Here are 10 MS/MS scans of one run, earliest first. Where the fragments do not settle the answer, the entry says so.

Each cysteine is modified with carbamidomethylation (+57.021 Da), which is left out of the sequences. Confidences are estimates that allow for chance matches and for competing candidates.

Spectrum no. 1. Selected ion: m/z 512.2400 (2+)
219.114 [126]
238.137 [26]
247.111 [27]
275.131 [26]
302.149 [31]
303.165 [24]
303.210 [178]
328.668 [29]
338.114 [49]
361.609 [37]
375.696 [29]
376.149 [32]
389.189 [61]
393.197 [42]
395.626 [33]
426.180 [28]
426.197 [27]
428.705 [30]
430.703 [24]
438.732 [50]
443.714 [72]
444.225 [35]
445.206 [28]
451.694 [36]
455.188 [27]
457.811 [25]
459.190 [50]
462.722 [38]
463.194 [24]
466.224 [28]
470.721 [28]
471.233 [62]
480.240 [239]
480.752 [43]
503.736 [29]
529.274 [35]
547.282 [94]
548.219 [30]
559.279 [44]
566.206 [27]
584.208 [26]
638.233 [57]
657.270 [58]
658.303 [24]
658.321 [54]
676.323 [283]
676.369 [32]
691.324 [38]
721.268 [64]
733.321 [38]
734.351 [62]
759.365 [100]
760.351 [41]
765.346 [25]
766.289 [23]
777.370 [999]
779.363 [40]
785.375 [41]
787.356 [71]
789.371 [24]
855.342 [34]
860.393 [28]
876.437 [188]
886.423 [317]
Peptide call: M[Oxidation]VTEEDKR (prob. 99%)
Bonds covered: 5 of 7
Assigned peaks: a2 at 219.114 | b2 at 247.111 | y2 at 303.210 | y6++ at 389.189 | b4-H2O at 459.190 | precursor-CH4SO++ at 480.240 | y4-H2O at 529.274 | y4 at 547.282 | b6-CH4SO at 657.270 | y5-H2O at 658.321 | y5 at 676.323 | b6 at 721.268 | y6-H2O at 759.365 | y6-NH3 at 760.351 | y6 at 777.370 | y7 at 876.437

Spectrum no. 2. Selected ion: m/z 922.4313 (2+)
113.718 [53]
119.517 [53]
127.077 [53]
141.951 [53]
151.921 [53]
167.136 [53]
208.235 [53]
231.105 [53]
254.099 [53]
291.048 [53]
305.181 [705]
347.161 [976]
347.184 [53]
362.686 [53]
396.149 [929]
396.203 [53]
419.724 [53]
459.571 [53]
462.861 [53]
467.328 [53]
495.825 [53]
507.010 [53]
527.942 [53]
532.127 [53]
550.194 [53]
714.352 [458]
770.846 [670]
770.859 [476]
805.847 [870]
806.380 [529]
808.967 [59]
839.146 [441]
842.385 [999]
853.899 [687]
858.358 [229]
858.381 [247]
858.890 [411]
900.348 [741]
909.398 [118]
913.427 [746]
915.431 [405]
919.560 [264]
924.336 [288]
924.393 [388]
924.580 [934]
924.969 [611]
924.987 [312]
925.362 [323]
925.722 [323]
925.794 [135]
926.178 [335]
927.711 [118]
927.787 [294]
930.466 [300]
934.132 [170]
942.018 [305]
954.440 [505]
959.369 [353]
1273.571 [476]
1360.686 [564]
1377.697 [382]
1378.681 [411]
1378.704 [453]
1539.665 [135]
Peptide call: no confident match

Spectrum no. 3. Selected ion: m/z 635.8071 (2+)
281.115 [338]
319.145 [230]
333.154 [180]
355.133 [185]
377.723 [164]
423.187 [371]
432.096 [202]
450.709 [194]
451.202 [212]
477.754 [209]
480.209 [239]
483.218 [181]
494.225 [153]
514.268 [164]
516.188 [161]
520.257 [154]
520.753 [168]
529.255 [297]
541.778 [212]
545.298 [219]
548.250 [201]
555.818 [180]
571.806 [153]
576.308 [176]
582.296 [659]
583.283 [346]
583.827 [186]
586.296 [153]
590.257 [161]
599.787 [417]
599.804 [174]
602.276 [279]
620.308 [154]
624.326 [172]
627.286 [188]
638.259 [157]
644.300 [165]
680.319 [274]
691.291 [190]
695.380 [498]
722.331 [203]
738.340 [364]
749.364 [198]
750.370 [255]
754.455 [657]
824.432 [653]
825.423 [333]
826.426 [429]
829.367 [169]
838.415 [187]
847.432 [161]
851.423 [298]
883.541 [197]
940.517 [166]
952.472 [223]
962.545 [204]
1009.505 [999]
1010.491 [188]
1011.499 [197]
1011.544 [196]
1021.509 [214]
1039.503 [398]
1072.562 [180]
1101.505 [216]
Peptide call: NFGQELAQVQH (prob. 98%)
Bonds covered: 5 of 10
Assigned peaks: b3 at 319.145 | y5 at 582.296 | y6 at 695.380 | y7 at 824.432 | y8 at 952.472 | y9 at 1009.505

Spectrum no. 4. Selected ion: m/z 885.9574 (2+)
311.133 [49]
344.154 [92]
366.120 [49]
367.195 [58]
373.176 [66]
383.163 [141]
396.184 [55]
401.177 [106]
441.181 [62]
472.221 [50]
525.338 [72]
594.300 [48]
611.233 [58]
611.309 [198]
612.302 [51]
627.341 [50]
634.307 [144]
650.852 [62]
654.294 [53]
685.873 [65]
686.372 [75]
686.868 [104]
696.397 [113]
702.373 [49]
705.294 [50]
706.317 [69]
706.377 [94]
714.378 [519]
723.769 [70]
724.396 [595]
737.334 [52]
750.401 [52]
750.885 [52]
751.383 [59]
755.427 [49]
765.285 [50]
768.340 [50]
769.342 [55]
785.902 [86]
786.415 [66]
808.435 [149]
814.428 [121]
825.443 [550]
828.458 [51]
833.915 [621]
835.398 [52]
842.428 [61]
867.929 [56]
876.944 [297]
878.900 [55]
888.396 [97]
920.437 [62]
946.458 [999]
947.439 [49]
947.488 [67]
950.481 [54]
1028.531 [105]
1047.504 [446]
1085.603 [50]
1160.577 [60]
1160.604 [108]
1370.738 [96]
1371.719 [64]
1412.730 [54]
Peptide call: SGGAAGPLLTPSQSLDGSR (prob. 90%)
Bonds covered: 7 of 18
Assigned peaks: b5 at 344.154 | b6-H2O at 383.163 | b6 at 401.177 | b8 at 611.309 | y6 at 634.307 | y13++ at 685.873 | y13++ M+1 at 686.372 | y13++ M+2 at 686.868 | b9-H2O at 706.377 | y14++ at 714.378 | b9 at 724.396 | b10 at 825.443 | y18-NH3++ at 833.915 | y18++ at 842.428 | precursor-H2O++ at 876.944 | y9 at 946.458 | y10 at 1047.504 | y11 at 1160.604 | y13 at 1370.738

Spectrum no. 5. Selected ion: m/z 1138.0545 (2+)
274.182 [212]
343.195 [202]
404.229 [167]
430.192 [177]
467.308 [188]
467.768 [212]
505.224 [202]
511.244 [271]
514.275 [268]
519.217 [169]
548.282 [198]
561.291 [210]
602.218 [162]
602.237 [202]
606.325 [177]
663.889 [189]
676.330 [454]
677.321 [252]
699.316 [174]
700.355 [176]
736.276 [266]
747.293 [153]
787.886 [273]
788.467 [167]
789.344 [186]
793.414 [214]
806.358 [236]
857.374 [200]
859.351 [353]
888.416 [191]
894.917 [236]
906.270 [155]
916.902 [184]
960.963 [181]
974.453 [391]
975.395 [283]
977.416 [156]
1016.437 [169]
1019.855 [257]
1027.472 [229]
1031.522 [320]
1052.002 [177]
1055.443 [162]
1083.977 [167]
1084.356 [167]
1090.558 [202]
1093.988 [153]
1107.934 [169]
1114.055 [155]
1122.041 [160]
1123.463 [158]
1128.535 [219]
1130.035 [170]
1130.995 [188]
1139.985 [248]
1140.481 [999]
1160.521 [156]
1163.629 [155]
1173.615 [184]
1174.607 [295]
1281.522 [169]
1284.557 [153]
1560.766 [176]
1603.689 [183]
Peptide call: VQVNSEGCVQGVVLEDGTEVR as its M+1 isotope (prob. 50%); TCGPYHKQRLAEYYGLYR (prob. 15%); VQVN[Deamidated]SEGCVQGVVLEDGTEVR (prob. 5%); none of these (prob. 30%)
Assigned peaks, assuming the first: b5-NH3 at 511.244 | y5 at 561.291 | y6 at 676.330 | y18++ at 974.453 | precursor-H2O++ at 1128.535 | y11 at 1173.615 | y14 at 1560.766

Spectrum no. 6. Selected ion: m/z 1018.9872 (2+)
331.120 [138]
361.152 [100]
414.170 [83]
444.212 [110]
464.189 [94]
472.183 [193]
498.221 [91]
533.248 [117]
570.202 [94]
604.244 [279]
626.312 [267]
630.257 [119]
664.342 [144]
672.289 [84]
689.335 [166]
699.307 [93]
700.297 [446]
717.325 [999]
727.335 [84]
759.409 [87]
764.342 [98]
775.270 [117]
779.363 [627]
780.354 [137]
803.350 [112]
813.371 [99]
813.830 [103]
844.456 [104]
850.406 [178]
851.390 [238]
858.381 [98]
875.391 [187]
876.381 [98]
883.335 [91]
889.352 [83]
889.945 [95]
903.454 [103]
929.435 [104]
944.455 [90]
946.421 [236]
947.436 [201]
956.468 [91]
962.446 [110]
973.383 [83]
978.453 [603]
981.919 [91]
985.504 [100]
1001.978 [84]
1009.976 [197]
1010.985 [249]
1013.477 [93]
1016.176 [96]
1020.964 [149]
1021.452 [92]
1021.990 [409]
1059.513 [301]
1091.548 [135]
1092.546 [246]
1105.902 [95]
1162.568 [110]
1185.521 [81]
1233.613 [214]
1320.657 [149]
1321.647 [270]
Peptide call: CLSENISAAIQAN[Deamidated]GEMVTK (prob. 98%)
Bonds covered: 10 of 18
Assigned peaks: b3 at 361.152 | internal LSEN at 444.212 | b4-H2O at 472.183 | b5 at 604.244 | y6 at 664.342 | b6-H2O at 699.307 | b6-NH3 at 700.297 | b6 at 717.325 | y7 at 779.363 | y8 at 850.406 | b8-NH3 at 858.381 | b8 at 875.391 | b9 at 946.421 | y9 at 978.453 | precursor-H2O++ at 1009.976 | b10 at 1059.513 | y10 at 1091.548 | y11 at 1162.568 | y12 at 1233.613 | y13 at 1320.657

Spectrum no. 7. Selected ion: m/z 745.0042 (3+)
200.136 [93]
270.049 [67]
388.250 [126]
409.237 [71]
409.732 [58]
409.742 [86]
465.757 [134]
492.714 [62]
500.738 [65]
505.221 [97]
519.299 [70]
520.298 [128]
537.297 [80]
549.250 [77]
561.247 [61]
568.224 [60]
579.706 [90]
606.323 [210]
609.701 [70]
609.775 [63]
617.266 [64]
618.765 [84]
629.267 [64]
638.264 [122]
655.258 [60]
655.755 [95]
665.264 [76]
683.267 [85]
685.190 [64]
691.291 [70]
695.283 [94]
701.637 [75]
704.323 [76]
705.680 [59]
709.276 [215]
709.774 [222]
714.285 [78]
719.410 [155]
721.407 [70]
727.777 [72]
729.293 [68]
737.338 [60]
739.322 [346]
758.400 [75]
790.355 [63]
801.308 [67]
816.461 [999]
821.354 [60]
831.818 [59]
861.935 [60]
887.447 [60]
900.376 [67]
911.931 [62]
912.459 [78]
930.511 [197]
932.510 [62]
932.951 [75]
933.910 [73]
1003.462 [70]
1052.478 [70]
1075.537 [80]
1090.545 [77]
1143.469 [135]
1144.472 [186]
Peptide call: VIWHGMGDSCCNPLSMGAIK (prob. 90%)
Bonds covered: 7 of 19
Assigned peaks: y4 at 388.250 | y9++ at 465.757 | y5 at 519.299 | y6 at 606.323 | y11-NH3++ at 617.266 | b12++ at 709.276 | b12++ M+1 at 709.774 | y7 at 719.410 | precursor-NH3+++ at 739.322 | y8 at 816.461 | y9 at 930.511 | y10 at 1090.545 | b10 at 1143.469 | b10 M+1 at 1144.472

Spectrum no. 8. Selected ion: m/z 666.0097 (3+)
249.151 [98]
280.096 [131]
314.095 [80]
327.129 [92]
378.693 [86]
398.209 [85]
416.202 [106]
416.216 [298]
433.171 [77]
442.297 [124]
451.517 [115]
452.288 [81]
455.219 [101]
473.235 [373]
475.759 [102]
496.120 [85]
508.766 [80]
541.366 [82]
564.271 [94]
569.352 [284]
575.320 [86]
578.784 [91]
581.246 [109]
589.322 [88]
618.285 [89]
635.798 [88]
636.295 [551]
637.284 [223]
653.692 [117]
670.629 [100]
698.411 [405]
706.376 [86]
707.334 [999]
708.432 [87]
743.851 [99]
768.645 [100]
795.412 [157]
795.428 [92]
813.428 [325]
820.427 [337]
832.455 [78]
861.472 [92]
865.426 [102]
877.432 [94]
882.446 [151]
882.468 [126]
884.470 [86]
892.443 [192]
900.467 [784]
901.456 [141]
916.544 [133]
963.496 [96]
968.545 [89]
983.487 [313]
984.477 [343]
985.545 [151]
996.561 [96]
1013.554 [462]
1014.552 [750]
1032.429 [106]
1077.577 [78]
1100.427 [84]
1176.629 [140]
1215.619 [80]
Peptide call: KLDIVEDSIYIAYGPN[Deamidated]GK (prob. 95%)
Bonds covered: 9 of 17
Assigned peaks: internal GPN[Deamidated]G at 327.129 | b7-H2O++ at 398.209 | y4 at 416.216 | internal YGPN[Deamidated] at 433.171 | b4-H2O at 452.288 | y5 at 473.235 | y6 at 636.295 | b6 at 698.411 | y7 at 707.334 | b7-H2O at 795.428 | b7 at 813.428 | y8 at 820.427 | b8-H2O at 882.446 | b8 at 900.467 | y9 at 983.487 | b9 at 1013.554 | b10 at 1176.629

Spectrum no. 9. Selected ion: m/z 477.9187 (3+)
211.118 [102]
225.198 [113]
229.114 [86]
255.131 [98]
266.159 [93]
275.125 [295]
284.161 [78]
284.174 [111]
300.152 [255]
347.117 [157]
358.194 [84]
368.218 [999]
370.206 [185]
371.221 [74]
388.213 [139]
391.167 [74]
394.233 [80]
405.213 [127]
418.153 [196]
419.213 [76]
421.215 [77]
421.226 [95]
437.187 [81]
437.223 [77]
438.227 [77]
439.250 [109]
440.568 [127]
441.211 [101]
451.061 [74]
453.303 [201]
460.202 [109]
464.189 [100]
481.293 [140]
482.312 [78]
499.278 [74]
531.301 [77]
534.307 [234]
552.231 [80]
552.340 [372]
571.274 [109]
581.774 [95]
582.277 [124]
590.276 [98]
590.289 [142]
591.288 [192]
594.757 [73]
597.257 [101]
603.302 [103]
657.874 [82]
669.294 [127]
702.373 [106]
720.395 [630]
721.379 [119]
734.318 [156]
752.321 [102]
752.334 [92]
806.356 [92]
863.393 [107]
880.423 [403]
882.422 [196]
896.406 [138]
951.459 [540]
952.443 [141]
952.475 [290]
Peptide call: [Delta:H(2)C(2)]-LLDIACWIHHK (prob. 90%)
Bonds covered: 8 of 10
Assigned peaks: y3++ at 211.118 | a2 at 225.198 | y2-H2O at 266.159 | internal HH at 275.125 | y2 at 284.174 | internal CW at 347.117 | b3 at 368.218 | internal ACW at 418.153 | y3 at 421.226 | a4 at 453.303 | internal CWI at 460.202 | b4 at 481.293 | y4 at 534.307 | b5 at 552.340 | y9-NH3++ at 581.774 | y9-NH3++ M+1 at 582.277 | y9++ at 590.289 | internal CWIH at 597.257 | y5 at 720.395 | y6-NH3 at 863.393 | y6 at 880.423 | y7 at 951.459

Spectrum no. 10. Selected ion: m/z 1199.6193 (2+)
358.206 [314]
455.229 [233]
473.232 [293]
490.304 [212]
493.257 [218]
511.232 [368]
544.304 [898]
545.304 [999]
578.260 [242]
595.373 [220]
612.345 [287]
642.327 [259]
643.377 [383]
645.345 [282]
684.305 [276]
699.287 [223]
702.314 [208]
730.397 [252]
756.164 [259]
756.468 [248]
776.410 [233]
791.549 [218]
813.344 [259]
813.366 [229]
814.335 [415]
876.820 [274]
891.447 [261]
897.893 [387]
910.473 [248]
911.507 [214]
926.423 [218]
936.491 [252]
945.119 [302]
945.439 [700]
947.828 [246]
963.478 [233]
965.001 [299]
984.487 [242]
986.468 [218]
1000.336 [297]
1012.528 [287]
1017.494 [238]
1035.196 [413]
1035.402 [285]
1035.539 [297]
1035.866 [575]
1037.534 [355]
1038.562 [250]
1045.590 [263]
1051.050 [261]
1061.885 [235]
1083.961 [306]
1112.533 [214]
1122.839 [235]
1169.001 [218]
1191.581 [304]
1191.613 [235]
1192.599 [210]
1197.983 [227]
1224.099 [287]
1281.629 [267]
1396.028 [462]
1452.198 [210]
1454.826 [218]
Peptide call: EPVFNDELPASILCGIVSVKPN (prob. 85%); none of these (prob. 15%)
Bonds covered: 8 of 21
Assigned peaks: y3 at 358.206 | b4-H2O at 455.229 | b4 at 473.232 | y5 at 544.304 | internal PASILC at 642.327 | y6 at 643.377 | b6-H2O at 684.305 | b6 at 702.314 | y7 at 756.468 | b7-H2O at 813.344 | b7-NH3 at 814.335 | b8-H2O at 926.423 | b10 at 1112.533 | y14 at 1454.826

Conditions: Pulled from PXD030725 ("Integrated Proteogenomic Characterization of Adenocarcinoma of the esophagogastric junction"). Material from Homo sapiens was analysed. Tissue ground under liquid nitrogen, lysed, TCA precipitated, trypsin digested; phosphopeptides enriched by IMAC; nanoElute reversed-phase gradient, timsTOF Pro in PASEF mode. Recorded for this sample: material: esophagogastric junction tissue. Enzyme used for proteolysis: trypsin.